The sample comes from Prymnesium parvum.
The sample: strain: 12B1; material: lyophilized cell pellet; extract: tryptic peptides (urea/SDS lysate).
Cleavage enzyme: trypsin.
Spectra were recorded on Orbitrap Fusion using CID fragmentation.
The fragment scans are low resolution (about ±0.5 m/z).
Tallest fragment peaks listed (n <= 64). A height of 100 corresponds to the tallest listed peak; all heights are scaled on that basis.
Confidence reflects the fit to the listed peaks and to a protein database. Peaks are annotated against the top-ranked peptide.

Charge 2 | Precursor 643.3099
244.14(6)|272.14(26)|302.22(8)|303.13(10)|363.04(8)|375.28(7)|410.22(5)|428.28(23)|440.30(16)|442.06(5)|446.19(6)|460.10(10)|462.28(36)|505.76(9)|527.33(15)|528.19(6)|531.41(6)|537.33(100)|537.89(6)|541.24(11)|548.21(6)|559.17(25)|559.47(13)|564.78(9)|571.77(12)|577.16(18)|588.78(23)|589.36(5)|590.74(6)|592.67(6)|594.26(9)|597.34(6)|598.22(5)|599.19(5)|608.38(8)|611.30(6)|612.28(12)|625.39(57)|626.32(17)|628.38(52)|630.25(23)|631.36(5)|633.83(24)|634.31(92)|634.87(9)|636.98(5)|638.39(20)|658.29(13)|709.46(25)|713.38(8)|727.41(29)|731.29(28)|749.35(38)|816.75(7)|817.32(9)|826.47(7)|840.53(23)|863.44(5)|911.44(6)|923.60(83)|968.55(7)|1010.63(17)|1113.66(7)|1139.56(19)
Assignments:
* 428.28 = y4
* 527.33 = y5
* 628.38 = y6
* 727.41 = y7
* 826.47 = y8
* 923.60 = y9
* 462.28 = y9++
* 1010.63 = y10
* 505.76 = y10++
* 363.04 = b3
* 460.10 = b4
* 559.17 = b5
* 658.29 = b6
* 1139.56 = b11
* 410.22 = y4-H2O
* 611.30 = y6-NH3
* 709.46 = y7-H2O
* 442.06 = b4-H2O
* 541.24 = b5-H2O
* 634.31 = parent-H2O++
* 528.19 = y5 isotope
Leading candidate: [+27.9949]-SC[+57.0215]SPVVTVSGHK
Chance of being right: 85%
Intensity explained: 44% | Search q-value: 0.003